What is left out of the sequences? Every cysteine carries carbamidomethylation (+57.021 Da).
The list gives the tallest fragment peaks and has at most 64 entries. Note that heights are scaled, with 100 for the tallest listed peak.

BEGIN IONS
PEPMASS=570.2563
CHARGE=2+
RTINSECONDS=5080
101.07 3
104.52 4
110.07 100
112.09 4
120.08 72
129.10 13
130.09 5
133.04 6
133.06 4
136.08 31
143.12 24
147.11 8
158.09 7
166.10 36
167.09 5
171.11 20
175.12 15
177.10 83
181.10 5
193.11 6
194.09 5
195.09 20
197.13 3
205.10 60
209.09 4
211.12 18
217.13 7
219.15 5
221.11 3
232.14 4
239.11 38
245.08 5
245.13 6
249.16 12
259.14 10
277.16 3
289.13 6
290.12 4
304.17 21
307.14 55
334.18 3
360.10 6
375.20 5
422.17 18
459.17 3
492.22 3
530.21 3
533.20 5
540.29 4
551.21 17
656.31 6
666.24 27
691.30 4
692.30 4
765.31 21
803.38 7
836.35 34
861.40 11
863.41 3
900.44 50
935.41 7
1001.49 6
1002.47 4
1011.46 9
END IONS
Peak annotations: 120.08 = imm F | 129.10 = y1-18 | 130.09 = y1-17 | 133.04 = imm C(cam) | 143.12 = internal VA-28 | 147.11 = y1 | 171.11 = internal VA | 177.10 = a2 | 205.10 = b2 | 245.08 = internal DE | 289.13 = y2-18 | 290.12 = y2-17 | 304.17 = b3 | 307.14 = y2 | 360.10 = internal DED | 375.20 = b4 | 422.17 = y3 | 459.17 = internal VDED | 533.20 = y4-18 | 551.21 = y4 | 666.24 = y5 | 765.31 = y6 | 836.35 = y7 | 935.41 = y8
Candidate sequences: {"GFVAVDEDCK": "firm"}
Modifications: only the fixed ones
Matched intensity: 53%
Backbone bonds with an ion: 8 of 9
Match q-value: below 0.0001
Order not fixed by the main ion series: G1-F2

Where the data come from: The sample was obtained from Bordetella bronchiseptica. Sample details: material: cells; medium: Stainer-Scholte medium. Proteins were subjected to digestion with trypsin. Analysis was carried out on Q Exactive.